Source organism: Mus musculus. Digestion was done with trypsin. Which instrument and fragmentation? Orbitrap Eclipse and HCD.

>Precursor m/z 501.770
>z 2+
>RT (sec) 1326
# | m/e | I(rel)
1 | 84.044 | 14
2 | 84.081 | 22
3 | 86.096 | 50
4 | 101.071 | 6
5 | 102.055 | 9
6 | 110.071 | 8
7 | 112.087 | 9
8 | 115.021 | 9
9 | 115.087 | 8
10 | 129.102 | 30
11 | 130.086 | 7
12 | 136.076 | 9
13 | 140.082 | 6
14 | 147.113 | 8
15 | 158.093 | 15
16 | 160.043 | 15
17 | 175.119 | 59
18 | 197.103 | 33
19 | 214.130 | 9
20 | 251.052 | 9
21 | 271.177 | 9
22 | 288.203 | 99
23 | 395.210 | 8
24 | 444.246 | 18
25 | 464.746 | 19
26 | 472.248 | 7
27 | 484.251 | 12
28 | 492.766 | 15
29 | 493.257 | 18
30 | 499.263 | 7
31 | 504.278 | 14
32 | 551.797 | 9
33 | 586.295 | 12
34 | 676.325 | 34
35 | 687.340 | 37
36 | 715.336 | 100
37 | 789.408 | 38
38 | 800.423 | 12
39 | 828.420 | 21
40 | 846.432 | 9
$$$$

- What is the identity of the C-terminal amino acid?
  Arginine (R).

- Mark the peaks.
  y1 at 175.119, y2 at 288.203, y4 at 504.278, y5 at 676.325, y6 at 789.408, y6 2+ at 395.210, b2 at 214.130, b4 at 499.263, b5 at 586.295, b6 at 715.336, b7 at 828.420, y1-NH3 at 158.093, y2-NH3 at 271.177, y7-NH3 2+ at 464.746, b2-NH3 at 197.103, a6 at 687.340, a7 at 800.423, precursor-H2O 2+ at 492.766, precursor-NH3 2+ at 493.257, imm E-H2O at 84.044, imm L/I at 86.096, imm E at 102.055, imm R-NH3 at 112.087

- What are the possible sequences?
  GRLD[+57.0215]SELR (90%)